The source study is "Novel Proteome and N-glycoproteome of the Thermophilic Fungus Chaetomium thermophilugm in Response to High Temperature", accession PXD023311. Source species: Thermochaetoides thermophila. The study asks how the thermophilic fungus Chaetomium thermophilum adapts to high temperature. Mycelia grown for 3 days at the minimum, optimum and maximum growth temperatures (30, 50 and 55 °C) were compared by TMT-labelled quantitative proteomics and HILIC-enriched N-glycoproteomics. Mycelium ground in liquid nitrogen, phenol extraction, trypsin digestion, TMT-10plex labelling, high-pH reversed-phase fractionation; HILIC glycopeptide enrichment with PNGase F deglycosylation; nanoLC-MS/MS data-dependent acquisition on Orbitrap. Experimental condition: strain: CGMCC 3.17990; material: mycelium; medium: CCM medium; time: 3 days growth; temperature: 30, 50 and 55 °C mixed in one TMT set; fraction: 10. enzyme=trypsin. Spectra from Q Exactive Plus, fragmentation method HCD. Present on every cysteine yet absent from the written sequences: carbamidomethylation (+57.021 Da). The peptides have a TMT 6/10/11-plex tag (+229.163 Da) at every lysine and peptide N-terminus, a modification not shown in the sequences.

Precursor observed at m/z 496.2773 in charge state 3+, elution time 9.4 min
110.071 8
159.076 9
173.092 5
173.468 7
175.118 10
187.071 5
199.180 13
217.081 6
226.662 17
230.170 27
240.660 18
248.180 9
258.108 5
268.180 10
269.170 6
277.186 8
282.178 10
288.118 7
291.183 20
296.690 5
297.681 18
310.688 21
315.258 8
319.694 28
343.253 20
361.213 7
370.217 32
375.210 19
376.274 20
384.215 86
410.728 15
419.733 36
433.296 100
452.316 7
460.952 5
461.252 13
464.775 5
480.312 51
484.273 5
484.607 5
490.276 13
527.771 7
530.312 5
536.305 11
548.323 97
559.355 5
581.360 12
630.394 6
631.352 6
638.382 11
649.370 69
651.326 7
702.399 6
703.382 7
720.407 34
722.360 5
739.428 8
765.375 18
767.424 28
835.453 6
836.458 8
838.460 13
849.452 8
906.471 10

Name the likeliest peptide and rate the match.
IHTGEATDGK
Assignment confidence: very strong, 99%
Close rivals: none

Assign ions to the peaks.
110.071 -> imm(H), 159.076 -> int TG, 173.092 -> int AT, 187.071 -> int GE, 217.081 -> int TD, 230.170 -> intact tag, 240.660 -> b2(2+), 258.108 -> int GEA, 282.178 -> b3-H2O(2+), 288.118 -> int TGE, 291.183 -> b3(2+), 310.688 -> b4-H2O(2+), 315.258 -> a1, 319.694 -> b4(2+), 343.253 -> b1, 375.210 -> b5-H2O(2+), 376.274 -> y1, 384.215 -> b5(2+), 410.728 -> b6-H2O(2+), 419.733 -> b6(2+), 433.296 -> y2, 452.316 -> a2, 461.252 -> b7-H2O(2+), 480.312 -> b2, 490.276 -> precursor-H2O(3+), 527.771 -> b8(2+), 530.312 -> y3-H2O, 548.323 -> y3, 581.360 -> b3, 638.382 -> b4, 649.370 -> y4, 702.399 -> y5-H2O, 703.382 -> y5-NH3, 720.407 -> y5, 739.428 -> a5, 767.424 -> b5, 838.460 -> b6, 849.452 -> y6, 906.471 -> y7

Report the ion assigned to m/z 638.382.
m/z 638.382: b4, the first 4 residues (IHTG), charge 1+.

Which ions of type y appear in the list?
y1, y2, y3, y4, y5, y6 and y7.

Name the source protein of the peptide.
ATP dependent RNA helicase (Dob1)-like protein (CTHT_0001850, G0RZ64, Chaetomium thermophilum), residues 397 to 406.

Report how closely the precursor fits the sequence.
By calculation the m/z is 496.2804, which means an error of -6.2 ppm.